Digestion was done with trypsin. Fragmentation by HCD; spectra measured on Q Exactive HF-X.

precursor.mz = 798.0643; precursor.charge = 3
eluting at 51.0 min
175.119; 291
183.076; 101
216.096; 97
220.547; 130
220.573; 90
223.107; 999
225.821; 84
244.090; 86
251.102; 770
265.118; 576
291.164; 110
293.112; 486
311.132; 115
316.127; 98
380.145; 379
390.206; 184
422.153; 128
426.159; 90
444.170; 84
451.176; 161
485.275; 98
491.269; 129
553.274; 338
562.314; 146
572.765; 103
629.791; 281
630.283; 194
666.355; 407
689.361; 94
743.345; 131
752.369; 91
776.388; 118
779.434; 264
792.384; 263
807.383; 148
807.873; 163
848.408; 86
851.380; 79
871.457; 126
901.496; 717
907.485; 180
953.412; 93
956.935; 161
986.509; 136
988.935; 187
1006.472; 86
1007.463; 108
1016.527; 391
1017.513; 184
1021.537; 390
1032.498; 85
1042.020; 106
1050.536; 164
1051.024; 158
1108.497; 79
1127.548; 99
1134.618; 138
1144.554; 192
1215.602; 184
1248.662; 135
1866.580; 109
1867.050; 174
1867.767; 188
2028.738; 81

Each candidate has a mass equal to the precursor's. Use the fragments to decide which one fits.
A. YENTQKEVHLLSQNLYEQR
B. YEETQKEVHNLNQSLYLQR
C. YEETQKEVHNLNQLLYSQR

Chosen: C (YEETQKEVHNLNQLLYSQR). Matched b and y ions by option: 3 for A, 15 for B and 18 for C.

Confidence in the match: 99%
Marked peaks: [(175.12, "y1"), (265.12, "a2"), (293.11, "b2"), (390.21, "y3"), (422.15, "b3"), (553.27, "y4"), (572.77, "b9^2"), (629.79, "b10^2"), (666.36, "y5"), (743.35, "b12^2"), (779.43, "y6"), (792.38, "precursor-17^3"), (807.38, "b13^2"), (871.46, "y14^2"), (907.49, "y7"), (1007.46, "b8"), (1021.54, "y8"), (1042.02, "y17-17^2"), (1050.54, "y17^2"), (1134.62, "y9"), (1248.66, "y10")]